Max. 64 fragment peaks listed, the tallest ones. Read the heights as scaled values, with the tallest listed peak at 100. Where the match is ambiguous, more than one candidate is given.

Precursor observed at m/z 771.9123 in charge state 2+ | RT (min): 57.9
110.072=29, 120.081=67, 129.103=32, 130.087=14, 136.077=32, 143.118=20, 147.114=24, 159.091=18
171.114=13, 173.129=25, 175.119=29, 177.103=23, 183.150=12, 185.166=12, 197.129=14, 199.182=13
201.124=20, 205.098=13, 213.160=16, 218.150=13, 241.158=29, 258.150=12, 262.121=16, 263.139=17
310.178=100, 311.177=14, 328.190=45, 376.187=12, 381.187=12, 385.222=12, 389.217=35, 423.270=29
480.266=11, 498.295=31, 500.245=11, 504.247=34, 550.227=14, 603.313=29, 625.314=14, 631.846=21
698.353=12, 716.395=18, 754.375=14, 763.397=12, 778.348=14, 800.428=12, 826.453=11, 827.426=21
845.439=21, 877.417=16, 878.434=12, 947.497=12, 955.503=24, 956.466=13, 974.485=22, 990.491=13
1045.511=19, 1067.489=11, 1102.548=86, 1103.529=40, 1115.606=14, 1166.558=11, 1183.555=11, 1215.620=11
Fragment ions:
129.103: y_1-H2O
130.087: y_1-NH3
143.118: int. IG-CO
147.114: y_1
171.114: int. IG
201.124: y_2-NH3
213.160: a_2
218.150: y_2
241.158: b_2
310.178: b_3-H2O
328.190: b_3
389.217: y_4
423.270: b_4-H2O
498.295: b_5
504.247: y_5
603.313: y_6
716.395: y_7
763.397: precursor-NH3++
827.426: b_8
845.439: y_8
956.466: y_9-H2O
974.485: y_9
1045.511: y_10
1102.548: y_11
1215.620: y_12
Best match: (+27.99)-LVSIGAEEIVDGNAK
Chance of being right: 0.90
Other candidates: none found
Modifications: formylation on the N-terminus | Molecular formula: C66H111N17O25 | Mass error: +10.6 ppm | Matched intensity: 51% | Bond coverage: 12 of 14 | Source protein: Alpha-actinin-4 (ACTN4, O43707) | Species: Homo sapiens | Neutral mass: 1541.810 Da

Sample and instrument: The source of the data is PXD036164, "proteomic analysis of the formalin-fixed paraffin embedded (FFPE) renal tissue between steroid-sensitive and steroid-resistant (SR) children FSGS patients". The sample material stems from Homo sapiens. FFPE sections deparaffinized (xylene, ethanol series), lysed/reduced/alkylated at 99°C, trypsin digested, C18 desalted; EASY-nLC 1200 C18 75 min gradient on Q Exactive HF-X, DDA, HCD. Conditions of this sample: material: kidney biopsy, formalin-fixed paraffin-embedded; clinical group: focal segmental glomerulosclerosis (children). Proteins were proteolysed with trypsin. Fragmentation technique: HCD.